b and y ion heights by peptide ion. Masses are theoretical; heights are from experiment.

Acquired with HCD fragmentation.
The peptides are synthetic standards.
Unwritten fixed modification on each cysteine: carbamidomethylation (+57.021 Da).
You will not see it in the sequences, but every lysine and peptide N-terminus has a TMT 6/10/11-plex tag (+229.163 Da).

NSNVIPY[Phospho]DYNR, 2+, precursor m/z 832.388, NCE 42
175.119 53 y1
289.162 16 y2
344.213 33 b1
431.245 22 b2
452.225 100 y3
454.171 3 y6++
545.288 98 b3
567.252 8 y4
644.357 83 b4
757.441 42 b5
907.335 26 y6
1020.419 8 y7
1119.487 4 y8
1212.550 2 b8
1233.530 1 y9
1320.562 3 y10

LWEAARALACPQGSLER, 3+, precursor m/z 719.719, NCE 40
175.119 100 y1
304.162 6 y2
343.254 58 b1
393.709 5 y7++
417.246 5 y3
478.779 12 b6++
504.278 4 y4
514.298 6 b7++
529.334 15 b2
561.299 18 y5
570.840 5 b8++
606.359 23 b9++
658.376 33 b3
686.374 43 b10++
689.358 11 y6
714.872 4 y13++
729.413 33 b4
734.900 3 b11++
750.391 21 y14++
786.410 55 y7
798.930 9 b12++
800.450 17 b5
814.912 6 y15++
827.440 15 b13++
870.956 13 b14++
907.952 25 y16++
927.498 5 b15++
946.441 25 y8
956.552 6 b6
992.020 19 b16++
1017.478 28 y9
1130.562 22 y10
1201.599 28 y11
1211.710 4 b9
1371.740 3 b10

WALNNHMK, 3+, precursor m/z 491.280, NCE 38
322.691 23 y3++
376.276 84 y1
379.713 4 y4++
416.250 19 b1
436.734 2 y5++
483.261 5 b6++
487.287 41 b2
493.276 2 y6++
507.316 100 y2
548.782 1 b7++
600.371 29 b3
644.375 11 y3
714.414 33 b4
758.418 3 y4
828.457 32 b5
872.461 2 y5
965.515 1 b6

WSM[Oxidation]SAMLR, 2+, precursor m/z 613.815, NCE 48
175.119 100 y1
288.203 12 y2
416.250 27 b1
419.243 5 y3
490.281 26 y4
503.282 21 b2
577.313 12 y5
650.317 2 b3
737.349 4 b4
808.386 1 b5

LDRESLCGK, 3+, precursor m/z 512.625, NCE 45
297.168 7 y3++
307.695 19 b3++
343.254 36 b1
372.216 8 b4++
376.276 42 y1
415.732 10 b5++
433.297 99 y2
458.281 86 b2
472.274 4 b6++
539.797 19 y7++
552.289 5 b7++
580.800 3 b8++
593.328 100 y3
614.382 4 b3
706.412 18 y4
743.425 4 b4
793.444 21 y5
830.457 5 b5
922.487 21 y6
943.541 3 b6
1160.593 3 b8

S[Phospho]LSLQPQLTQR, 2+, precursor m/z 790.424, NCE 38
175.119 84 y1
303.178 18 y2
371.714 3 y6++
397.169 45 b1
404.225 23 y3
510.253 3 b2
517.309 24 y4
597.285 4 b3
645.368 4 y5
710.369 5 b4
742.421 100 y6
838.427 25 b5
870.479 19 y7
983.563 17 y8
1063.539 3 b7
1070.595 25 y9
1183.679 21 y10

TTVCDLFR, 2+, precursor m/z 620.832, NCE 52
175.119 100 y1
322.187 12 y2
331.218 28 b1
432.266 45 b2
435.271 31 y3
531.334 16 b3
550.298 2 y4
691.365 4 b4
710.329 2 y5
806.392 18 b5
809.397 1 y6

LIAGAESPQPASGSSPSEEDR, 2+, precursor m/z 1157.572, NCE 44
175.119 40 y1
290.146 16 y2
343.254 100 b1
419.188 9 y3
456.338 48 b2
527.375 26 b3
548.231 3 y4
584.397 34 b4
635.263 3 y5
655.434 22 b5
732.316 15 y6
784.477 20 b6
819.348 5 y7
871.509 12 b7
906.380 3 y8
963.401 5 y9
1050.433 5 y10
1096.620 4 b9
1121.471 2 y11
1218.523 11 y12
1346.582 1 y13
1443.635 6 y14
1530.667 3 y15
1659.709 1 y16
1858.805 1 y19

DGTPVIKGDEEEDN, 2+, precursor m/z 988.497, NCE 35
133.061 2 y1
248.088 1 y2
345.197 100 b1
377.130 1 y3
402.219 23 b2
503.266 62 b3
585.368 31 b7++
600.319 3 b4
613.879 8 b8++
671.393 96 b9++
699.387 35 b5
735.914 17 b10++
800.435 17 b11++
812.472 19 b6
864.956 15 b12++
922.470 44 b13++
1164.522 12 y8
1169.729 1 b7
1277.606 7 y9
1376.674 1 y10
1473.727 12 y11
1574.775 1 y12
1631.796 7 y13

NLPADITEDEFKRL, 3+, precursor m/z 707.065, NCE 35
288.203 4 y2
344.213 70 b1
396.768 20 y4++
457.297 86 b2
461.290 100 y5++
518.803 32 y6++
554.350 1 b3
583.324 4 y7++
625.387 9 b4
633.848 21 y8++
690.390 87 y9++
740.414 79 b5
747.904 4 y10++
783.422 5 y11++
792.529 4 y4
831.949 83 y12++
853.498 12 b6
888.491 17 y13++
916.496 5 b12++
921.572 7 y5
954.546 4 b7
1036.599 5 y6
1083.588 4 b8
1165.641 5 y7
1198.615 16 b9
1266.689 7 y8
1327.658 3 b10
1379.773 3 y9
1662.890 3 y12

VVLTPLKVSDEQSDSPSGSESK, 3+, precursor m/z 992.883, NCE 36
329.239 100 b1
376.276 40 y1
428.307 73 b2
463.308 40 y2
541.391 53 b3
592.350 13 y3
605.420 27 b7++
642.439 67 b4
654.955 13 b8++
679.382 13 y4
698.471 7 b9++
736.404 20 y5
755.984 53 b10++
820.505 20 b11++
823.436 13 y6
884.535 7 b12++
920.489 53 y7
985.564 40 b14++
1007.521 93 y8
1029.080 7 b15++
1122.548 13 y9
1168.105 20 y18++
1209.580 20 y10
1218.629 7 y19++
1466.681 13 y12
1668.740 7 y14

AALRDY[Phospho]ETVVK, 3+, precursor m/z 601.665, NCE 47
301.207 32 b1
321.218 13 b4++
372.244 56 b2
376.276 100 y1
378.732 31 b5++
475.344 69 y2
485.328 35 b3
564.768 15 b7++
574.413 21 y3
615.292 13 b8++
641.430 6 b4
664.826 7 b9++
675.460 15 y4
804.503 5 y5
1128.529 7 b7